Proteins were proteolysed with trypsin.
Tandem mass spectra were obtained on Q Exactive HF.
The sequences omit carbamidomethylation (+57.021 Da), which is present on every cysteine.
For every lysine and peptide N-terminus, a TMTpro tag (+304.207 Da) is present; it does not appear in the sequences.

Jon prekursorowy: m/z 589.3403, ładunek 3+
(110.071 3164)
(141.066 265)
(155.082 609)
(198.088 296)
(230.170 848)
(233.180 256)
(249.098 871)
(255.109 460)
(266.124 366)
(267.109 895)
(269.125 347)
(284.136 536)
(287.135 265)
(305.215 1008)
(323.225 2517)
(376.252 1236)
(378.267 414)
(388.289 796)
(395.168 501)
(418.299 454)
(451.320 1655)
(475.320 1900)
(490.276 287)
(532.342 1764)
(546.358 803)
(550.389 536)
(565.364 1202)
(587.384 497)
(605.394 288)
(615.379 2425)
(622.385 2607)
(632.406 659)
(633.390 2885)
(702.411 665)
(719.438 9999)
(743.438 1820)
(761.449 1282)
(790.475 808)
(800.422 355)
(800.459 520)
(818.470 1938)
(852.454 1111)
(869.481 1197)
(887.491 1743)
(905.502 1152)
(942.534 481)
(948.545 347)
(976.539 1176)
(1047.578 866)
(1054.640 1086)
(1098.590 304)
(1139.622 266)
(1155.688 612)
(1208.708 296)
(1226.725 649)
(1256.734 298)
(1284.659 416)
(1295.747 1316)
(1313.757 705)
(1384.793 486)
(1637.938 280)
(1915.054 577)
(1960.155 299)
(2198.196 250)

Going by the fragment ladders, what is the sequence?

From precursor m/z 589.3403 and charge 3+, the neutral mass comes to 1764.999 Da.

In the y series, reading runs from the C-terminus and begins at water plus a proton (19.018):
y1 451.320: +432.302 = K(+304.21)
y2 565.364: +114.044 = N
y3 622.385: +57.021 = G
y4 719.438: +97.053 = P
y5 790.475: +71.037 = A
y7 948.545: +158.070 = a gap that could be A + S, or G + T
Taking the last y ion from MH+ leaves 817.46 = a stretch of undetermined residues

With a proton (1.007) as the starting point, the b ladder from the N-terminus reads:
b1 376.252: +375.245 = A with the terminal +304.21
b2 475.320: +99.068 = V
b3 532.342: +57.022 = G
b4 633.390: +101.048 = T
b5 761.449: +128.059 = Q
b6 818.470: +57.021 = G
b7 905.502: +87.032 = S
b8 976.539: +71.037 = A
b9 1047.578: +71.039 = A

Assigned peptide AVGTQGSAAPGNK, theoretical mass 1764.998 Da.

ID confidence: 0.99
Peaks accounted for:
mz,ion
719.438,y4
633.390,b4
622.385,y3
615.379,b4-H2O
818.470,b6
475.320,b2
743.438,b5-H2O
532.342,b3
887.491,b7-H2O
451.320,y1
761.449,b5
376.252,b1
565.364,y2
976.539,b8
905.502,b7
305.215,tag ion
1047.578,b9
790.475,y5
702.411,y4-NH3
155.082,internal PG
800.459,b6-H2O
269.125,internal PGN
948.545,y7
605.394,a4
287.135,internal GTQ